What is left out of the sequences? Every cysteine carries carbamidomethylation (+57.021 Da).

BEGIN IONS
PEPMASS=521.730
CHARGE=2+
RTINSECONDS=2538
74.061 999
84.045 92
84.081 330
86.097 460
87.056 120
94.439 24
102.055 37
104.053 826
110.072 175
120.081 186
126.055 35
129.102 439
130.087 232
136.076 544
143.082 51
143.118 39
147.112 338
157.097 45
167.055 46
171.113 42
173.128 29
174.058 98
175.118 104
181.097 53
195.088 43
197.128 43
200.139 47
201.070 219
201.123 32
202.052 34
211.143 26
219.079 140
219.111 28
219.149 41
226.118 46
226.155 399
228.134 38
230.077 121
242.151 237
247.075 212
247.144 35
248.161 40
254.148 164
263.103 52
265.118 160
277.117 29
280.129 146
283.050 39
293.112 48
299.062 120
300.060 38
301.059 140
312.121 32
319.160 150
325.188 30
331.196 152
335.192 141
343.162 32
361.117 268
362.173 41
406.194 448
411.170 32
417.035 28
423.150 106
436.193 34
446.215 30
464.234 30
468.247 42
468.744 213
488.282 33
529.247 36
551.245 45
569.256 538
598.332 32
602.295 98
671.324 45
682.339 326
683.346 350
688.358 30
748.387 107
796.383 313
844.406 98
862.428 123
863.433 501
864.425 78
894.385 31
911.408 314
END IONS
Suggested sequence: MDNIYSGDK [firm]
Chemical formula: C43H67N11O17S
Backbone bonds with an ion: 7 of 8
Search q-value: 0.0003
Order not shown by the fragments: G7-D8
Annotated peaks:
84.081 → Imm-K-NH3
86.097 → Imm-L/I
87.056 → Imm-N
104.053 → Imm-M
129.102 → y1-H2O+
130.087 → y1-NH3+
136.076 → Imm-Y
147.112 → y1+
195.088 → y4-NH3++
200.139 → internal-NI-CO
219.079 → a2+
228.134 → internal-NI
230.077 → internal-DN
247.075 → b2+
319.160 → y3+
343.162 → internal-DNI
361.117 → b3+
406.194 → y4+
423.150 → internal-YSGD
551.245 → y5-H2O+
569.256 → y5+
682.339 → y6+
796.383 → y7+
894.385 → y8-NH3+
911.408 → y8+

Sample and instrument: Enzymatic digestion was performed using trypsin. Measured on Q Exactive Plus.